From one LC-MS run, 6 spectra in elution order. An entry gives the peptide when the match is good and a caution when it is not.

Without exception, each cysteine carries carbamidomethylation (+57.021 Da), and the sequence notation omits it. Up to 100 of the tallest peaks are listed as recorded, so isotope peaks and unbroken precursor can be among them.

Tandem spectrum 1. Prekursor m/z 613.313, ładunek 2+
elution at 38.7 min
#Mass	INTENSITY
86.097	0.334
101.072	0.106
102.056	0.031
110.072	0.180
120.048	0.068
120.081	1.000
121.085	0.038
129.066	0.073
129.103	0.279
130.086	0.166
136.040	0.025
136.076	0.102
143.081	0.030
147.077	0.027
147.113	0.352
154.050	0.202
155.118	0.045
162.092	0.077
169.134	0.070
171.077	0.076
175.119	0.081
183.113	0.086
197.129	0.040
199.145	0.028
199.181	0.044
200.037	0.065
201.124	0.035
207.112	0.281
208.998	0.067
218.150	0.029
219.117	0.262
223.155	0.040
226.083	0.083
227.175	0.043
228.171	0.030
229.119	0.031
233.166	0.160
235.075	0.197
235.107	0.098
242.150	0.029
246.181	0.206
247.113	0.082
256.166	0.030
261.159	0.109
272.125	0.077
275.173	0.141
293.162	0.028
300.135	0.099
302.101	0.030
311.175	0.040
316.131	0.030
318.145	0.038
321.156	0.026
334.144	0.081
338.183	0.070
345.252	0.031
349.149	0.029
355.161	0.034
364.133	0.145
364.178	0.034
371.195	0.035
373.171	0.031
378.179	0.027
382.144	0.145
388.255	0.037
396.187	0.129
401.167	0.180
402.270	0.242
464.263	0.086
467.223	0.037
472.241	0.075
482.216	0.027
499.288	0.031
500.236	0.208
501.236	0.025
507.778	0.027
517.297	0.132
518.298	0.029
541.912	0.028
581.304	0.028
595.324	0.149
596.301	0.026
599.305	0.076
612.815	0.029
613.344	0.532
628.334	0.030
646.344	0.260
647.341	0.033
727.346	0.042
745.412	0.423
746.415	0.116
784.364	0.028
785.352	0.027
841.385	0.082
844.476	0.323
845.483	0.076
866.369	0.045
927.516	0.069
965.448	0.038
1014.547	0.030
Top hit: FSM(ox)VVEDGVVK (prob. 0.99)
Calculated monoisotopic mass: 1224.6060 Da; Bond coverage: 9 of 10; Order not fixed by the main ion series: F1-S2
Ion assignments:
- y1 +K, 147.113
- y2 +V, 246.181
- y3 +V, 345.252
- y4 +G, 402.270
- y5 +D, 517.297
- y6 +E, 646.344
- y7 +V, 745.412
- y8 +V, 844.476
- b2 +FS, 235.107
- b3 +M(ox), 382.144
- y1-H2O, 129.103
- y1-NH3, 130.086
- y2-H2O, 228.171
- y5-H2O, 499.288
- y6-H2O, 628.334
- y9-CH4SO, 927.516
- y10-CH4SO, 1014.547
- b3-CH4SO, 318.145
- b3-H2O, 364.133
- a2, 207.112
- internal VV, 199.145
- internal VE-CO, 201.124
- internal M(ox)V-CO, 219.117
- internal VE, 229.119
- internal SM(ox), 235.075
- internal M(ox)V, 247.113
- internal GVV, 256.166
- internal DGV, 272.125
- internal EDG, 302.101
- internal SM(ox)V-H2O, 316.131
- internal SM(ox)V, 334.144
- internal DGVV, 371.195
- internal VEDG, 401.167
- E immonium, 102.056
- F immonium, 120.081
- F immonium iso1, 121.085
- y5 iso1, 518.298
- y6 iso1, 647.341
- y7 iso1, 746.415
- y8 iso1, 845.483

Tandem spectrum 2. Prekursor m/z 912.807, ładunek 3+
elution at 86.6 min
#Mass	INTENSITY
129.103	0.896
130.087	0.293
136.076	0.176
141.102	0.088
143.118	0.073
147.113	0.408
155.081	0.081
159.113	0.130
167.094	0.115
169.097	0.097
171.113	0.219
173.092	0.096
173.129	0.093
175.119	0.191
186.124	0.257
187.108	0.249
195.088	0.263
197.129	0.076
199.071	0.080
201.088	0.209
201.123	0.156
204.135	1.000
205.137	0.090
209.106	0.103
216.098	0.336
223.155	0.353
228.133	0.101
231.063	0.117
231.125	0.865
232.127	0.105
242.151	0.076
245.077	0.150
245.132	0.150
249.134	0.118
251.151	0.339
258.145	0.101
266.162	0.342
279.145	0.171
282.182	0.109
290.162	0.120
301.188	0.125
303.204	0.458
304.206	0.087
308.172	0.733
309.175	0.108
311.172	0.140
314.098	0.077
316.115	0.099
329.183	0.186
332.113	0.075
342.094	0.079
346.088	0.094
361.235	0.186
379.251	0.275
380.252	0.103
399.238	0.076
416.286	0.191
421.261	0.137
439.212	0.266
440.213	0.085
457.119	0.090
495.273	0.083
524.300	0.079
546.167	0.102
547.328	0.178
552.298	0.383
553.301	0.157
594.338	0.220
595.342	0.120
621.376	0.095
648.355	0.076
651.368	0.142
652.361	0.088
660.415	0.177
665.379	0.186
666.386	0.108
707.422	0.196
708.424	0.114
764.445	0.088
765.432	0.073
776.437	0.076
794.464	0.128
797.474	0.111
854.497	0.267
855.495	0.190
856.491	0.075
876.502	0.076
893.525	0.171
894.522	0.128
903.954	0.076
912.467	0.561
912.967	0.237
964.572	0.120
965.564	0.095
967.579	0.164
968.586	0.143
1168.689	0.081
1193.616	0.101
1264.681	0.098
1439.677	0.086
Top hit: KHISQISVAEDDDESLLGHVM(ox)IVGK (prob. 0.80) or KHISQISVAEDDDESLLGH(ox)VMIVGK (prob. 0.05)
The doubt is over which residue is modified.
Ion assignments, assuming the first:
- y1 +K, 147.113
- y2 +G, 204.135
- y3 +V, 303.204
- y4 +I, 416.286
- b2 +KH, 266.162
- b5 +ISQ, 594.338
- b6 +I, 707.422
- b8 +SV, 893.525
- y1-H2O, 129.103
- y1-NH3, 130.087
- y2-H2O, 186.124
- y2-NH3, 187.108
- b2-NH3, 249.134
- b3-H2O, 361.235
- b7-H2O, 776.437
- b8-NH3, 876.502
- internal SVA, 258.145
- internal LGH, 308.172
- internal ISQ-H2O, 311.172
- internal AED, 316.115
- internal ISQ, 329.183
- internal DDD, 346.088
- y2 iso1, 205.137
- y3 iso1, 304.206
- internal LGH iso1, 309.175
- b5 iso1, 595.342
- b6 iso1, 708.424
- b8 iso1, 894.522

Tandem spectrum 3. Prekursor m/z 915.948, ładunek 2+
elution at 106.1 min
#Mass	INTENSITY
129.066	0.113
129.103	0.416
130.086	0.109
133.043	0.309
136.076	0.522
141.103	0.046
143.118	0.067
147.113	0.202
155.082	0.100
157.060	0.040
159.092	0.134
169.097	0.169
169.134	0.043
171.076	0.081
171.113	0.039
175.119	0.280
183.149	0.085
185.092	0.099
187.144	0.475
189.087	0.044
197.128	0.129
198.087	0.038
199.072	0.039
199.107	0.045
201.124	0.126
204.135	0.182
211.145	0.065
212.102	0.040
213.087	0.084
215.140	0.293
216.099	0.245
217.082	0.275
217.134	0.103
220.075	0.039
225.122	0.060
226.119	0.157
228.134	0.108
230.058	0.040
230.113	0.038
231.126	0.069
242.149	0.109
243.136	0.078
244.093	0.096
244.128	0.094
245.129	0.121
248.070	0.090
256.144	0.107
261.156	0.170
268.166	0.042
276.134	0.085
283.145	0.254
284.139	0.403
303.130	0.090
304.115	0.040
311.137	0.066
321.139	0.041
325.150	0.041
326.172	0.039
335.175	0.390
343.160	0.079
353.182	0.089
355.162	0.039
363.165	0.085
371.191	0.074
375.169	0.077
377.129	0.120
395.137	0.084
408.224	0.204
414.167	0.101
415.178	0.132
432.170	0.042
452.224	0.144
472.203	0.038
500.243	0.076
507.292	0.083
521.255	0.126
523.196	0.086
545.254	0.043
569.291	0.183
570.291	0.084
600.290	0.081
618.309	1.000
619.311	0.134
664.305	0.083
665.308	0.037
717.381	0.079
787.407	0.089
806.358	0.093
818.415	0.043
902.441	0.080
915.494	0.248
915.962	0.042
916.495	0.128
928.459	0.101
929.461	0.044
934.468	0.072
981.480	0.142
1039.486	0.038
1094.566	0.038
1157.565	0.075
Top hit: TLCSFQIYTVPWMGK (prob. 0.99)
Calculated monoisotopic mass: 1829.8844 Da; Bond coverage: 11 of 14; Order not fixed by the main ion series: T1-L2, S4-Q6
Ion assignments:
- y1 +K, 147.113
- y2 +G, 204.135
- y3 +M, 335.175
- y4 +W, 521.255
- y5 +P, 618.309
- y6 +V, 717.381
- y7 +T, 818.415
- y8 +Y, 981.480
- y9 +I, 1094.566
- b2 +TL, 215.140
- b3 +C, 375.169
- y1-H2O, 129.103
- y1-NH3, 130.086
- b2-H2O, 197.128
- a2, 187.144
- internal SFQ, 363.165
- internal CSF-H2O, 377.129
- internal CSF, 395.137
- internal PWM, 415.178
- internal PWMG, 472.203
- internal CSFQ, 523.196
- C(cam) immonium, 133.043
- Y immonium, 136.076
- W immonium, 159.092
- y5 iso1, 619.311

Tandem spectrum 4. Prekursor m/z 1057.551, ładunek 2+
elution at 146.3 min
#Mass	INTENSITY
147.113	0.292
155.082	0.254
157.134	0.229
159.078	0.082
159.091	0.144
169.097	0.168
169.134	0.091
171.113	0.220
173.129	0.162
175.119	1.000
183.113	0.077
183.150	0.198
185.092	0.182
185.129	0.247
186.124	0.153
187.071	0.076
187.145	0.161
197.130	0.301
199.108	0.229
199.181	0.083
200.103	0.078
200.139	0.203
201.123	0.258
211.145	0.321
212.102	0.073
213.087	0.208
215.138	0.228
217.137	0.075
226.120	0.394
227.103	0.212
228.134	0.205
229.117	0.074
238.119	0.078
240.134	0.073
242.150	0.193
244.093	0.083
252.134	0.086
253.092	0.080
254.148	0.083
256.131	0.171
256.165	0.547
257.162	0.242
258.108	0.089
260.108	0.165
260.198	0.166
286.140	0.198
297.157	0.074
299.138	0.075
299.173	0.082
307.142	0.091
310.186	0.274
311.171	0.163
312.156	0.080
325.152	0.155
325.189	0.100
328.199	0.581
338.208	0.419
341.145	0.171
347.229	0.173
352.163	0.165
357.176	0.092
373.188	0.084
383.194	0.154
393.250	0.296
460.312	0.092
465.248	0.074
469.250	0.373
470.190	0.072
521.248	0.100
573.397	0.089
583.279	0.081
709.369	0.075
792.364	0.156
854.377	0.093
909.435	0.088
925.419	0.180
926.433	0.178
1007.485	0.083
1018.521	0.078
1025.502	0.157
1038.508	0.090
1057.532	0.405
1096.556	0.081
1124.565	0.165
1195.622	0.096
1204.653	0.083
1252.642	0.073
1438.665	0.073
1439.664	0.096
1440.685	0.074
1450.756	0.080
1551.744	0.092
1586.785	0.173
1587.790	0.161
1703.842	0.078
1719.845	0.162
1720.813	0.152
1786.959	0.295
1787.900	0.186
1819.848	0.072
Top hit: AGKAPQDEIDSAVQMLLSLK (prob. 0.90)
Calculated monoisotopic mass: 2113.1089 Da; Bond coverage: 9 of 19; Order not fixed by the main ion series: A1-K3, P5-I9, S11-M15
Ion assignments:
- y1 +K, 147.113
- y2 +L, 260.198
- y3 +S, 347.229
- y4 +L, 460.312
- y5 +L, 573.397
- y11, 1204.653
- y16, 1786.959
- b3 +AGK, 257.162
- b4 +A, 328.199
- b10, 1025.502
- b3-NH3, 240.134
- b4-H2O, 310.186
- b4-NH3, 311.171
- b10-H2O, 1007.485
- b12-H2O++, 583.279

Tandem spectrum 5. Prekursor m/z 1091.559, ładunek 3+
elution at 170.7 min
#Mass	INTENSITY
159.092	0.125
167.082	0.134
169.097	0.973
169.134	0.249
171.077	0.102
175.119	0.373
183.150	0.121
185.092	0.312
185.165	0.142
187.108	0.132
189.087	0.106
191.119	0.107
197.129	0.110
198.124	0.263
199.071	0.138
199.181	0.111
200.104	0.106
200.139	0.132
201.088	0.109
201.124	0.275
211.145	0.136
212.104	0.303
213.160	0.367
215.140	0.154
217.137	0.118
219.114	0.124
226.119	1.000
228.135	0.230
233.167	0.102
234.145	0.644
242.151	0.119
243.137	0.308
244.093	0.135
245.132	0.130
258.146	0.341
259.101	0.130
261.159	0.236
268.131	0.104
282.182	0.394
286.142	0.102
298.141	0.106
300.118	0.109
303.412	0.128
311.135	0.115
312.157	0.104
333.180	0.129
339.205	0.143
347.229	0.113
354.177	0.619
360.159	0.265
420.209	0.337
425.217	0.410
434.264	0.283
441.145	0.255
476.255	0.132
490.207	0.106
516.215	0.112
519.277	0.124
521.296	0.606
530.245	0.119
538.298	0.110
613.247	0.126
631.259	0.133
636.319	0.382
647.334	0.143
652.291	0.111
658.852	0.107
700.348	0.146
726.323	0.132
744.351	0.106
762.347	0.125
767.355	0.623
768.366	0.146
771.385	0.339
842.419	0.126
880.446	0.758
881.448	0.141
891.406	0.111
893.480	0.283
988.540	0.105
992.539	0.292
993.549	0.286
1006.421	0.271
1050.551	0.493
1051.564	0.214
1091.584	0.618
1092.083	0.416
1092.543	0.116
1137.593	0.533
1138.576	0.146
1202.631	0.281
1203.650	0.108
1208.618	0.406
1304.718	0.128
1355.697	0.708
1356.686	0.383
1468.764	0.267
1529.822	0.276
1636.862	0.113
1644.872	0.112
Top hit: LVYPPGFMGLAASLYYPQQAIVFVQVSGEK (prob. 0.90)
Calculated monoisotopic mass: 3271.6991 Da; Bond coverage: 9 of 29; Order not fixed by the main ion series: L1-V2, Y3-Y16, P17-Q18, Q19-I21, F23-V24, G28-K30
Ion assignments:
- y3 +GEK, 333.180
- y4 +S, 420.209
- y5 +V, 519.277
- y6 +Q, 647.334
- y8 +FV, 893.480
- y9 +V, 992.539
- y12 +QAI, 1304.718
- y14 +PQ, 1529.822
- b2 +LV, 213.160
- y2-H2O, 258.146
- a2, 185.165
- precursor++, 1636.862
- y9 iso1, 993.549

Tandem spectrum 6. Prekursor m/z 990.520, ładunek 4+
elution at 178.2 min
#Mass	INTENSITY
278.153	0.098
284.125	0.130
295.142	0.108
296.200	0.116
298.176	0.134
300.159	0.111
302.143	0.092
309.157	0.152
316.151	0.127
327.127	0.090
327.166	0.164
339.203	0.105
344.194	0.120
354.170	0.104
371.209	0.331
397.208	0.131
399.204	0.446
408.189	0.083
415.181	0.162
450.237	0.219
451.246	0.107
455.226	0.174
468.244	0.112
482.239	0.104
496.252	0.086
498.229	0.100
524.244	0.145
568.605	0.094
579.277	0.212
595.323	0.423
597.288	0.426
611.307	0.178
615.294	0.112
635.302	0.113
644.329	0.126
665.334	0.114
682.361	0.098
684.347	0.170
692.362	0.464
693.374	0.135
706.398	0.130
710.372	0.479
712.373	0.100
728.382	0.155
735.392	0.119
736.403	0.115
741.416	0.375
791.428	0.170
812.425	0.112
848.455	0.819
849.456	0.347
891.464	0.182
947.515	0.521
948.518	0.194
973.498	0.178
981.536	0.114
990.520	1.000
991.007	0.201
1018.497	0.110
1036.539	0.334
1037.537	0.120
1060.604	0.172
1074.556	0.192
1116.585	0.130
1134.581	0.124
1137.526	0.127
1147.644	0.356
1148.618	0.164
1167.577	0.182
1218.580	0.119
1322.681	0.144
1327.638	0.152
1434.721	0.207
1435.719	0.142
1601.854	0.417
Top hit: TVDVAELPVPPGFPPIQGLEATEPTQQSLVGVLETAMK (prob. 0.90)
Calculated monoisotopic mass: 3958.0649 Da; Bond coverage: 14 of 37; Order not fixed by the main ion series: T1-D3, V4-E6, P8-F13, P14-E23, P24-Q27, T35-A36, M37-K38
Ion assignments:
- y2 +MK, 278.153
- y4 +TA, 450.237
- y5 +E, 579.277
- y6 +L, 692.362
- y7 +V, 791.428
- y8 +G, 848.455
- y9 +V, 947.515
- y10 +L, 1060.604
- y11 +S, 1147.644
- y15, 1601.854
- b3 +TVD, 316.151
- b6 +VAE, 615.294
- b7 +L, 728.382
- b13, 1322.681
- y13-H2O++, 693.374
- b4-H2O, 397.208
- b5-H2O, 468.244
- b6-H2O, 597.288
- b7-H2O, 710.372
- precursor++++, 990.520
- internal PTQ-H2O, 309.157
- internal PTQ, 327.166
- internal PIQ, 339.203
- internal PPGF, 399.204
- internal DVAE, 415.181
- internal PTQQ, 455.226
- internal PPGFP, 496.252
- internal PVPPGF, 595.323
- y8 iso1, 849.456
- y9 iso1, 948.518

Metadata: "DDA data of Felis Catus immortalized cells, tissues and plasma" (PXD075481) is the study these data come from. The sample analysed here came from Felis catus. Conditions of this sample: material: brain tissue; health: healthy. The enzyme used for digestion was trypsin. The fragmentation method was HCD, and the measurements were made on Q Exactive HF.